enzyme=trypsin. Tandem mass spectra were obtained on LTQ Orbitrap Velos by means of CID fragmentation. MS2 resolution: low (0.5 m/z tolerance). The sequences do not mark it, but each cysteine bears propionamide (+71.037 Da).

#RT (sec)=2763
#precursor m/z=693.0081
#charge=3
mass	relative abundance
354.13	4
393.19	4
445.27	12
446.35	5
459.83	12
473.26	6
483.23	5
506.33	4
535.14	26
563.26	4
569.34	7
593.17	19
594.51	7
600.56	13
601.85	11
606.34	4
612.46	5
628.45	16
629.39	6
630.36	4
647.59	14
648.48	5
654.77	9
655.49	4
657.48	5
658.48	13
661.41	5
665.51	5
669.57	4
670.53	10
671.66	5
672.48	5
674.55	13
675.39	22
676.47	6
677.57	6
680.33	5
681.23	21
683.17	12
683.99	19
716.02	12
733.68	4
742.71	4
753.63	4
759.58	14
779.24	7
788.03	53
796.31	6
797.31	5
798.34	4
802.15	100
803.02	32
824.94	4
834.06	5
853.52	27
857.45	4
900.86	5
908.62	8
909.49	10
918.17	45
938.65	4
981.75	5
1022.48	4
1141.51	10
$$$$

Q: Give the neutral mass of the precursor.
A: Mass (neutral) 2076.002 Da, computed as (m/z − 1.00728) × 3.

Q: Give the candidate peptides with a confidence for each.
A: EIEMGSDLRQPEVSIAM[Oxidation]R [very high, 99%]

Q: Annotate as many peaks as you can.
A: {"b3-18": 354.13, "y3": 393.19, "y8^2": 459.83, "y5": 593.17, "y10^2": 601.85, "y11^2": 658.48, "y6-17": 675.39, "y6-17 isotope": 676.47, "y12^2": 716.02, "b13^2": 742.71, "y13^2": 759.58, "y14^2": 788.03, "y15^2": 853.52, "y8 or y16^2": 918.17, "b10-18": 1141.51}

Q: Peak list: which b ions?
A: b13.

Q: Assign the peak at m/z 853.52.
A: m/z 853.52 is assigned as y15^2, that is, the last 15 residues (MGSDLRQPEVSIAMR), charge 2+.